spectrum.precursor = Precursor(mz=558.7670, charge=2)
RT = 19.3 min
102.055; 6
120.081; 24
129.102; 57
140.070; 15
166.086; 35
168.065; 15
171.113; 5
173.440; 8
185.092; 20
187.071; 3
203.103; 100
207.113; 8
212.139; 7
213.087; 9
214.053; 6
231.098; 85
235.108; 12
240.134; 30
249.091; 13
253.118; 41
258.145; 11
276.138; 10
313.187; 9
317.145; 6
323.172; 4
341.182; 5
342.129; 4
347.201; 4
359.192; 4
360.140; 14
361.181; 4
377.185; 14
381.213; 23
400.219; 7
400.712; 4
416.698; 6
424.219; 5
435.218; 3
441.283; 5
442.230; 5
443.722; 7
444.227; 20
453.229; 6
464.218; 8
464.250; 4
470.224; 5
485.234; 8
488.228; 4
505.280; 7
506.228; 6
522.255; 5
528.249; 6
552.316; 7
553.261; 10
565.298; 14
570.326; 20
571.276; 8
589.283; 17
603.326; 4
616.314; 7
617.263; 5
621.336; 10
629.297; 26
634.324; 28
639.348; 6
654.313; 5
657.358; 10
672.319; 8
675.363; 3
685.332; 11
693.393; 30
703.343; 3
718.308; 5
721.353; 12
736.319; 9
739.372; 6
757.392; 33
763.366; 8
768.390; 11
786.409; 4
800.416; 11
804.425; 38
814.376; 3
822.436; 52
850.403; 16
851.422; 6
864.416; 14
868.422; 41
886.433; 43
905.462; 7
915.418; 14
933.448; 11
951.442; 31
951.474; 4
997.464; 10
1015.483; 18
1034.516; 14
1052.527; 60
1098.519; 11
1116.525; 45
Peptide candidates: {"TEEKTM[+15.9949]KSF": "99%"}
Modified residues: oxidation on M6 | Precursor mass error: +2.3 ppm | Intensity explained: 60% | Cleavages seen: 8 of 8 | Organism: Homo sapiens | Stretches of unproven order: none
Peak assignments: 166.086 y(1) +F; 253.118 y(2) +S; 381.213 y(3) +K; 528.249 y(4) +M[+15.9949]; 629.297 y(5) +T; 757.392 y(6) +K; 886.433 y(7) +E; 443.722 y(7)^2+; 1015.483 y(8) +E; 231.098 b(2) +TE; 360.140 b(3) +E; 589.283 b(5) +KT; 736.319 b(6) +M[+15.9949]; 864.416 b(7) +K; 951.442 b(8) +S; 235.108 y(2)-18; 464.250 y(4)-64; 565.298 y(5)-64; 693.393 y(6)-64; 822.436 y(7)-64; 868.422 y(7)-18; 951.474 y(8)-64; 997.464 y(8)-18; 213.087 b(2)-18; 342.129 b(3)-18; 470.224 b(4)-18; 571.276 b(5)-18; 672.319 b(6)-64; 718.308 b(6)-18; 800.416 b(7)-64; 203.103 a(2); 1116.525 parent; 240.134 EK-18 internal; 249.091 TM[+15.9949] internal; 258.145 EK internal; 276.138 M[+15.9949]K internal; 341.182 EKT-18 internal; 359.192 EKT internal; 377.185 KTM[+15.9949] internal; 464.218 TM[+15.9949]KS internal; 505.280 KTM[+15.9949]K internal; 506.228 EKTM[+15.9949] internal; 102.055 Imm-E; 120.081 Imm-F

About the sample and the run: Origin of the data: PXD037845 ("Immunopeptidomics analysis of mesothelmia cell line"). Biological source: Homo sapiens. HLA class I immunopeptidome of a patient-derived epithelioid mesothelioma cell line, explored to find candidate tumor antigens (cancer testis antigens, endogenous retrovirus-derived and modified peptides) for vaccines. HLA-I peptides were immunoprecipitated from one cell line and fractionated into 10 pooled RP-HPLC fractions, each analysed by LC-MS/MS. Sample preparation did not include digestion with a protease. The mass spectrometer used for acquisition was Orbitrap Fusion.